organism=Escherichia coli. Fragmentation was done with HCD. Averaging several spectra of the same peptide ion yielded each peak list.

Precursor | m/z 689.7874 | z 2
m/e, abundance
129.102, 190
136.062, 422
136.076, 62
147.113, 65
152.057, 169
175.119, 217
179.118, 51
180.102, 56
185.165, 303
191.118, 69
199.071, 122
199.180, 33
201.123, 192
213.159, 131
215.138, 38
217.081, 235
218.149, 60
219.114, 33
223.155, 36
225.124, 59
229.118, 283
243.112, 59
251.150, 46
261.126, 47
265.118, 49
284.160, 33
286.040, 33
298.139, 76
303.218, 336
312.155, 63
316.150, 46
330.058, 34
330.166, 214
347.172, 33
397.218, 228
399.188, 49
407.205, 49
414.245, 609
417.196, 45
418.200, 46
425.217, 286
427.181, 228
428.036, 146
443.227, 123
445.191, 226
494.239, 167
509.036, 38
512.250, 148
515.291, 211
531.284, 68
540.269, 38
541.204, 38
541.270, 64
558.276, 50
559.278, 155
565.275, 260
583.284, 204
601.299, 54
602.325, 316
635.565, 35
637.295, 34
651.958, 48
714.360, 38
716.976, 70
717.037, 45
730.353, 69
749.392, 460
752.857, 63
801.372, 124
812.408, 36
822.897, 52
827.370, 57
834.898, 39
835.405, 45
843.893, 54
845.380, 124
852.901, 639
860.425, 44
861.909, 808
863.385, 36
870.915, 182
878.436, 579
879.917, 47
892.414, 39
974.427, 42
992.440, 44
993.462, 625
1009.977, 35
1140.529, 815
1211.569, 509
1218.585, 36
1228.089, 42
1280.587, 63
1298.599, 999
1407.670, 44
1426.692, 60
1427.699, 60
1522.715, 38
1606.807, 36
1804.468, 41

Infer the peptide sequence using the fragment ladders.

A precursor at m/z 689.7874 with charge 2+ means a neutral mass of 1377.560 Da.

For the y series, read from the C-terminus and start from water plus a proton (19.018):
y1 175.119: +156.101 = R
y ion 414.245: +239.126 = a gap that this step does not resolve
y ion 515.291: +101.046 = T
y ion 602.325: +87.034 = S
y ion 749.392: +147.067 = F
y ion 878.436: +129.044 = E
y ion 993.462: +115.026 = D
y ion 1140.529: +147.067 = F
y ion 1211.569: +71.040 = A
The whole peptide (MH+) lies 167.00 above the last y ion, matching S(+79.97)

These steps get as far as S[+79.9663]AFDEFST(239.126 Da)R, leaving the gaps open.

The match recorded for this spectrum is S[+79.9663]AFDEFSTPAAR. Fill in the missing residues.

PAA weighs 239.127, for the gap of 239.126.
Its calculated mass is 1377.560 Da, and the precursor gives 1377.560.

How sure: 0.99
Fragment ions:
* 1140.529 = y10
* 993.462 = y9
* 414.245 = y4
* 878.436 = y8
* 1211.569 = y11
* 749.392 = y7
* 602.325 = y6
* 397.218 = y4-NH3
* 175.119 = y1
* 515.291 = y5
* 860.425 = y8-H2O